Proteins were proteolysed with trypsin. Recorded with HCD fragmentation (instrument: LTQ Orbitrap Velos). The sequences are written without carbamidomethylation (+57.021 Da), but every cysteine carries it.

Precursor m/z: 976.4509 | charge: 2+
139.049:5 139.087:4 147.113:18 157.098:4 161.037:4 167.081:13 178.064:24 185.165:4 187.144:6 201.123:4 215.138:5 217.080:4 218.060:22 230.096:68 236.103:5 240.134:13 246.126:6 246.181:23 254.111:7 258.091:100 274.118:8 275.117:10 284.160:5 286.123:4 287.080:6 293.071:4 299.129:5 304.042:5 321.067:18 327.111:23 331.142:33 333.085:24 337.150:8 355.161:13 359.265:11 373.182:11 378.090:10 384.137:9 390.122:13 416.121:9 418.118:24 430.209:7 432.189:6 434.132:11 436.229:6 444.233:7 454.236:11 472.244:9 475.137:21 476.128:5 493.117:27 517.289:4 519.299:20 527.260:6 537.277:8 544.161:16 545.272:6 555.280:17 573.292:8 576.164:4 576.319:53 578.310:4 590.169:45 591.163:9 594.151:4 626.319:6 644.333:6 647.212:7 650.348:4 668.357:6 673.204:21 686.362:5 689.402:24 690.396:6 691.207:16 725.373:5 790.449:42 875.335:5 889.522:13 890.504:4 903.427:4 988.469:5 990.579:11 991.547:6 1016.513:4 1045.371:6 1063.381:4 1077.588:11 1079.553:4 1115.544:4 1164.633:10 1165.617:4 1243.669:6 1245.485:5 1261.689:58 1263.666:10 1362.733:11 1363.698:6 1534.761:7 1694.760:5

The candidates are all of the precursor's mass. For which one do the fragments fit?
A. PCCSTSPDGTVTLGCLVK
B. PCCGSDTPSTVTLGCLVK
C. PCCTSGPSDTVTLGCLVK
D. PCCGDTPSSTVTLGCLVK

Answer: D
How many b and y ions does each candidate match? 13 for A, 15 for B, 13 for C and 20 for D.

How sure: 99%
Peak labels:
258.091	b2
230.096	a2
1261.689	y12
576.319	y5
590.169	b5
790.449	y7
331.142	int(LGC)
493.117	int(CCGD)
333.085	int(CGD)
689.402	y6
418.118	b3
246.181	y2
218.060	int(CG)
673.204	b6-H2O
475.137	b4
519.299	y4
321.067	int(CC)
147.113	y1
691.207	b6
390.122	a3
889.522	y8
434.132	int(CGDT)
990.579	y9
359.265	y3
1077.588	y10
1362.733	y13
1164.633	y11
378.090	int(CCG)
573.292	int(PSSTVT)
1534.761	y15
430.209	int(GCLV)
187.144	int(TL-CO)
1045.371	b10-H2O
1243.669	y12-H2O
432.189	int(TLGC)
215.138	int(TL)
1245.485	b12-H2O
293.071	int(CC-CO)
217.080	int(DT)
1063.381	b10
201.123	int(TV)